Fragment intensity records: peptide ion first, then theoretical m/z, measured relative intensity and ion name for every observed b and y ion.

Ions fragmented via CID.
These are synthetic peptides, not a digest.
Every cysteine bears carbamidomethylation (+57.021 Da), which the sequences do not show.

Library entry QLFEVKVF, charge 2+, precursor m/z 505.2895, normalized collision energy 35
166.086 14 y1
242.150 14 b2
265.155 11 y2
373.216 3 b6^2
384.718 20 y6^2
389.218 6 b3
393.250 100 y3
422.750 6 b7^2
441.260 2 y7^2
492.318 29 y4
518.261 2 b4
617.329 7 b5
621.361 21 y5
745.424 7 b6
768.429 36 y6
844.493 8 b7
881.513 3 y7

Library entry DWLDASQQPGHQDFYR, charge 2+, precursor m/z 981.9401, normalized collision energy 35
302.114 2 b2
338.182 2 y2
415.198 4 b3
485.251 11 y3
530.225 3 b4
600.278 7 y4
601.262 7 b5
618.276 2 b11^2
681.813 1 y11^2
682.305 1 b12^2
688.294 5 b6
717.331 18 y12^2
728.336 11 y5
774.845 8 y13^2
813.353 2 b14^2
816.352 4 b7
831.387 14 y14^2
865.395 6 y6
922.417 7 y7
924.427 27 y15^2
944.411 12 b8
1019.469 100 y8
1147.528 12 y9
1235.544 7 b11
1275.587 6 y10
1362.619 9 y11
1363.603 10 b12
1433.656 4 y12
1478.630 6 b13
1548.683 3 y13
1625.698 2 b14
1788.761 3 b15

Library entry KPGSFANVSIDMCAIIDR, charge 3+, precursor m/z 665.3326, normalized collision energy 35
226.155 2 b2
290.146 16 y2
294.179 2 y5^2
351.682 5 b7^2
370.208 5 b4
374.195 16 y6^2
401.216 7 b8^2
403.230 77 y3
439.715 23 y7^2
444.732 7 b9^2
497.228 35 y8^2
501.274 14 b10^2
516.314 86 y4
517.277 23 b5
553.770 30 y9^2
558.788 77 b11^2
587.351 88 y5
588.314 33 b6
597.286 88 y10^2
624.308 47 b12^2
702.357 16 b7
703.842 12 y12^2
704.323 53 b13^2
739.361 9 y13^2
739.842 49 b14^2
747.382 100 y6
796.384 63 b15^2
801.425 30 b8
852.926 37 b16^2
856.411 16 y15^2
878.422 58 y7
884.921 12 y16^2
888.457 16 b9
910.440 23 b17^2
933.448 5 y17^2
993.449 86 y8
1001.541 26 b10
1106.533 12 y9
1116.568 19 b11
1193.565 7 y10
1247.609 5 b12

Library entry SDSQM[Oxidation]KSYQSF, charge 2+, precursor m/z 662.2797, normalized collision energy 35
203.066 2 b2
253.118 62 y2
290.098 1 b3
347.147 2 b6^2
381.177 15 y3
418.157 5 b4
472.195 5 b8^2
517.734 15 y8^2
536.224 44 b9^2
544.240 12 y4
561.250 52 y9^2
565.192 25 b5
579.740 79 b10^2
618.764 4 y10^2
631.272 14 y5
693.287 14 b6
759.367 21 y6
780.319 19 b7
906.403 15 y7
943.383 44 b8
1034.461 1 y8
1071.441 100 b9
1121.493 2 y9
1158.473 3 b10

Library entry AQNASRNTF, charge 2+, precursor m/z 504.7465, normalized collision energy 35
166.086 12 y1
200.103 39 b2
267.134 9 y2
314.146 11 b3
371.683 1 b7^2
381.177 4 y3
385.183 21 b4
405.199 15 y7^2
422.207 100 b8^2
469.228 9 y8^2
472.215 5 b5
537.278 9 y4
624.310 45 y5
628.316 12 b6
695.347 24 y6
742.359 13 b7
809.390 93 y7
843.407 15 b8

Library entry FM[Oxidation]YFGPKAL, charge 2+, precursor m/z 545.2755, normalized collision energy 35
203.139 8 y2
295.111 33 b2
428.287 17 y4
458.174 25 b3
471.741 17 y8^2
479.728 100 b8^2
485.308 33 y5
605.243 17 b4
632.377 33 y6
795.440 83 y7
887.412 17 b7
958.449 17 b8

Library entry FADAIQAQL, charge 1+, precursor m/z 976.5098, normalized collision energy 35
334.140 6 b3
405.177 13 b4
459.256 18 y4
518.261 24 b5
572.340 8 y5
643.377 4 y6
646.320 25 b6
717.357 93 b7
829.441 1 y8
845.415 100 b8

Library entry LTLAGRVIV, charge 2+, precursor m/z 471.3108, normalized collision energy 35
215.139 29 b2
231.170 7 y2
328.223 5 b3
330.239 1 y3
356.229 10 b7^2
364.245 36 y7^2
399.260 100 b4
412.771 87 b8^2
414.769 10 y8^2
456.282 1 b5
486.340 2 y4
543.361 57 y5
612.383 5 b6
614.398 44 y6
711.451 25 b7
727.482 70 y7
824.535 27 b8
828.530 7 y8

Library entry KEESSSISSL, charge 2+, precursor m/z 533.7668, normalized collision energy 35
219.134 12 y2
306.166 41 y3
381.187 2 b7^2
387.187 6 b3
419.250 3 y4
424.703 2 b8^2
468.219 17 b9^2
474.219 4 b4
506.282 8 y5
561.251 4 b5
593.314 4 y6
648.284 4 b6
680.346 5 y7
761.368 100 b7
809.389 2 y8
848.400 23 b8
935.432 19 b9

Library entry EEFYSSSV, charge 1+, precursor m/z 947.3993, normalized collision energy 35
379.182 3 y4
406.161 4 b3
542.246 13 y5
569.224 11 b4
656.256 16 b5
689.314 18 y6
743.288 25 b6
830.320 100 b7

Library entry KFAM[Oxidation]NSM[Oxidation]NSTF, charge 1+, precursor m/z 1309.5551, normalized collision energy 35
702.276 1 y6
842.354 1 b7
956.396 3 b8
963.355 2 y8
1034.392 3 y9
1043.428 2 b9
1144.476 9 b10
1181.460 100 y10

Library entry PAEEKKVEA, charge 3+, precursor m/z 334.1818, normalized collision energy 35
169.097 25 b2
219.098 1 y2
278.142 4 b5^2
287.682 31 y5^2
298.140 62 b3
318.166 2 y3
342.190 3 b6^2
352.203 51 y6^2
391.724 9 b7^2
416.724 9 y7^2
427.182 15 b4
446.261 14 y4
452.243 100 y8^2
456.245 57 b8^2
555.277 2 b5
574.356 1 y5